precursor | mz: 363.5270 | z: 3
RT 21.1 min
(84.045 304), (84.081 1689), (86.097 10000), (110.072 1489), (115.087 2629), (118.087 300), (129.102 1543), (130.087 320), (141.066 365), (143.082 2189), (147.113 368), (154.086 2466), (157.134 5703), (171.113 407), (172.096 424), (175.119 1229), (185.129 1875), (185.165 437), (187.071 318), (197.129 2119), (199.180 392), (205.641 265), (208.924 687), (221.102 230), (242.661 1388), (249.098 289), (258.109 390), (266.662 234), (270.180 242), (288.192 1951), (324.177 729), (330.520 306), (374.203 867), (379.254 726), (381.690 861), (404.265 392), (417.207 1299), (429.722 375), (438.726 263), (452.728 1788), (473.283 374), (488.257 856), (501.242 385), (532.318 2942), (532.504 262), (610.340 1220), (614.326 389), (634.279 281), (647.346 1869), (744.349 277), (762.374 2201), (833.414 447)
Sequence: ALAADDGATRK
Confidence: 99%
Theoretical neutral mass: 1087.5622 Da; Precursor mass error: -2.8 ppm; Matched intensity: 65%; Backbone bonds with an ion: 7 of 10; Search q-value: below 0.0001; Source protein: Probable dual-specificity RNA methyltransferase RlmN (rlmN, A0A9R0NTS7); Organism: Amycolatopsis mediterranei; Precursor neutral mass: 1087.559 Da; Stretches of unproven order: A1-L2, G7-A8, T9-R10
Identified fragments: {"y1": 147.113, "y3": 404.265, "y5": 532.318, "y5²⁺": 266.662, "y6": 647.346, "y6²⁺": 324.177, "y7": 762.374, "y7²⁺": 381.690, "y8": 833.414, "y8²⁺": 417.207, "y9²⁺": 452.728, "b2": 185.129, "y1-H2O": 129.102, "y1-NH3": 130.087, "a2": 157.134, "internal AA-CO": 115.087, "internal AA": 143.082, "internal AD": 187.071, "internal AAD": 258.109, "imm K-NH3": 84.081, "imm L/I": 86.097}

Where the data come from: The analysed material came from Amycolatopsis mediterranei S699. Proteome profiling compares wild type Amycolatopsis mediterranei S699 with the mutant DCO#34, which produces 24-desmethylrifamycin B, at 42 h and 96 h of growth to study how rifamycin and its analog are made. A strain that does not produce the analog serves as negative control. Sample details: material: cells. The peptides come from proteins digested with trypsin. Mass spectrometer used: Q Exactive.